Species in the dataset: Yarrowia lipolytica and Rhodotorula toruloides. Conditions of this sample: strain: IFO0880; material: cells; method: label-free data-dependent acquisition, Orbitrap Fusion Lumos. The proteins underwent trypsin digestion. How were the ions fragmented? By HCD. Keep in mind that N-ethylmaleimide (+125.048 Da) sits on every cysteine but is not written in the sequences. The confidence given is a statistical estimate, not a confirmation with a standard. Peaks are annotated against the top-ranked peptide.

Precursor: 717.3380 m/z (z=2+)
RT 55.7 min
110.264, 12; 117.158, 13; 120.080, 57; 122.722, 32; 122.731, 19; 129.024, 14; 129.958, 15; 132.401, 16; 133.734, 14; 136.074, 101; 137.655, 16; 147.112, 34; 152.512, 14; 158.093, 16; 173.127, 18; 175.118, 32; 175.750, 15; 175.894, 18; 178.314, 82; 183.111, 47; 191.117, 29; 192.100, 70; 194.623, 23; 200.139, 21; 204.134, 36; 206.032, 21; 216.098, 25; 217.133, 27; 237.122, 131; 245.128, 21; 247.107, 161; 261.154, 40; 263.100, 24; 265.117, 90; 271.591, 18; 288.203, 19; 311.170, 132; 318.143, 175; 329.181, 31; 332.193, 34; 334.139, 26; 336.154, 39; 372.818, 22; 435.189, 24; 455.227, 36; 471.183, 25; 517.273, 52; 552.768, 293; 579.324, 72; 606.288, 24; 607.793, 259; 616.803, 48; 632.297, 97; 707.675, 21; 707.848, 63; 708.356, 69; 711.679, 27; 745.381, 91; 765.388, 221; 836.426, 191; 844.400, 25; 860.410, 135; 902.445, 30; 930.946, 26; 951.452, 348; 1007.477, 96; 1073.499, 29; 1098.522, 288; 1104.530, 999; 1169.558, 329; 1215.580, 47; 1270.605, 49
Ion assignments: 120.080: F immonium, 136.074: Y immonium, 158.093: y1-NH3, 175.118: y1, 237.122: a2, 247.107: b2-H2O, 265.117: b2, 288.203: y2, 318.143: b3-H2O, 334.139: internal-AFD, 336.154: b3, 435.189: internal-TAFD, 579.324: y4, 765.388: y6, 836.426: y7, 951.452: y8, 1098.522: y9, 1169.558: y10, 1270.605: y11
Best candidate: YTAFDAGEYQLR
Match probability: 99%
Lower-ranked matches: none
Elemental formula: C65H92N16O21 | Error: -0.6 ppm | Bond coverage: 9 of 11 | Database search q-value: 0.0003
Apparently also in the isolation window: LSQPFDLDNAAGGK (2+, m/z 716.86): 147.112: y1, 204.134: y2, 261.154: y3, 329.181: b3, 332.193: y4, 517.273: y6, 632.297: y7, 745.381: y8, 860.410: y9, 1007.477: y10, 1104.530: y11